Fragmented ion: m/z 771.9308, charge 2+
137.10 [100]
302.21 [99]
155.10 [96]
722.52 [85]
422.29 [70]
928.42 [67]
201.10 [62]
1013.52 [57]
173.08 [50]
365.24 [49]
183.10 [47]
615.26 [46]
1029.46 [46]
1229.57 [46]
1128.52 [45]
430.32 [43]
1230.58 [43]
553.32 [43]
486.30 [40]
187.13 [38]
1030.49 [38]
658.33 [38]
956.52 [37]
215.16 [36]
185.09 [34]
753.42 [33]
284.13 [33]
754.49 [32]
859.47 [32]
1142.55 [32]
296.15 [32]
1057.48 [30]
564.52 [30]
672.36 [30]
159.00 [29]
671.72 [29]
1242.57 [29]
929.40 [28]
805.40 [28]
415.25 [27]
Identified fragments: {"y1-H2O": 137.10, "y1": 155.10, "a2": 173.08, "b2-H2O": 183.10, "b2": 201.10, "y2-H2O": 284.13, "b3-H2O": 296.15, "y2": 302.21, "y3": 415.25, "y7 2+": 430.32, "y4": 486.30, "y11 2+": 615.26, "y12 2+": 672.36, "y6 or y13 2+": 722.52, "y7": 859.47, "y8": 956.52, "y9": 1013.52, "b10": 1057.48, "b11": 1128.52, "y10": 1142.55, "y11": 1229.57, "y11 iso1": 1230.58}
Candidate peptides:
#1 VTLSEGPHHVALFK(+8)	very strong
Modified residues: a heavy SILAC label on K14
Calculated monoisotopic mass: 1541.8446 Da
Error: +1.6 ppm
Matched intensity: 61%
Taxon: Homo sapiens
Neutral mass: 1541.847 Da
Order not fixed by the main ion series: V1-T2, H8-V10

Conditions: The sample was prepared from Homo sapiens. Instrument for these spectra: Orbitrap Fusion. Low-resolution MS/MS; allow 0.5 m/z on fragment masses.